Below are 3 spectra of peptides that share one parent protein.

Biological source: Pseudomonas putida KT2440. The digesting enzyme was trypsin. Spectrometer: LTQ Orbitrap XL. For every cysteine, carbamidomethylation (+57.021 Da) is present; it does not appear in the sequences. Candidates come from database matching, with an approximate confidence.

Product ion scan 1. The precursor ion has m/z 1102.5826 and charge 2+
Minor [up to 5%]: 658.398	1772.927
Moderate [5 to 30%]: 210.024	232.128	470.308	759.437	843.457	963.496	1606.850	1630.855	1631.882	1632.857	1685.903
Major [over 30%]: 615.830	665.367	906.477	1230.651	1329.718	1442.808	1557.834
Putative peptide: RVTLSTTM[+15.9949]GPGLVIDQSSLNV
Match probability: 0.99
Peak annotations:
- 232.128: y2
- 470.308: b4
- 615.830: b12²⁺
- 658.398: b6
- 665.367: b13²⁺
- 759.437: b7
- 843.457: b16²⁺
- 906.477: b8
- 963.496: b9
- 1230.651: b12
- 1329.718: b13
- 1442.808: b14
- 1557.834: b15
- 1685.903: b16
- 1772.927: b17

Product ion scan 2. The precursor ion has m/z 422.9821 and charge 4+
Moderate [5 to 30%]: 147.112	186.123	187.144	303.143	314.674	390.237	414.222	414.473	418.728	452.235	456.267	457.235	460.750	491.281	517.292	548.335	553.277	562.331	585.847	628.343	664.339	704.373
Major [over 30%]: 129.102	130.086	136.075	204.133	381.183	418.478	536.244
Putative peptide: YRTDKNGIIHTSVGK
Match probability: 0.99
Peak annotations:
- 129.102: y1-H2O
- 130.086: y1-NH3
- 136.075: imm. Y
- 147.112: y1
- 186.123: y2-H2O
- 204.133: y2
- 303.143: b2-NH3
- 314.674: y6²⁺
- 381.183: b6-NH3²⁺
- 390.237: y4
- 418.478: prec-H2O⁴⁺
- 418.728: prec-NH3⁴⁺
- 456.267: y9²⁺
- 491.281: y5
- 536.244: b4
- 628.343: y6
- 664.339: b5

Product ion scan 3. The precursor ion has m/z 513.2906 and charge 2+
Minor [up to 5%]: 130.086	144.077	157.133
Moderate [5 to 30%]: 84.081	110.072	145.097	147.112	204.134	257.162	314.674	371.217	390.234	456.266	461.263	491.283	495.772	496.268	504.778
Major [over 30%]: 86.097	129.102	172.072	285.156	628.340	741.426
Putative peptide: NGIIHTSVGK
Match probability: 0.99
Peak annotations:
- 84.081: imm. K-NH3
- 86.097: imm. L/I
- 110.072: imm. H
- 129.102: y1-H2O
- 130.086: y1-NH3
- 144.077: a2
- 147.112: y1
- 172.072: b2
- 204.134: y2
- 257.162: a3
- 285.156: b3
- 314.674: y6²⁺
- 371.217: y7²⁺
- 390.234: y4
- 456.266: y9²⁺
- 491.283: y5
- 504.778: prec-NH3²⁺
- 628.340: y6
- 741.426: y7

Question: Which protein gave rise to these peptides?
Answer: Large ribosomal subunit protein uL1 (rplA, Q88QP4).

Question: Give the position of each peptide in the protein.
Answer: YRTDKNGIIHTSVGK (163-177), NGIIHTSVGK (168-177), RVTLSTTMGPGLVIDQSSLNV (211-231).

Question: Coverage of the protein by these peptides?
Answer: 36/231 residues (16%).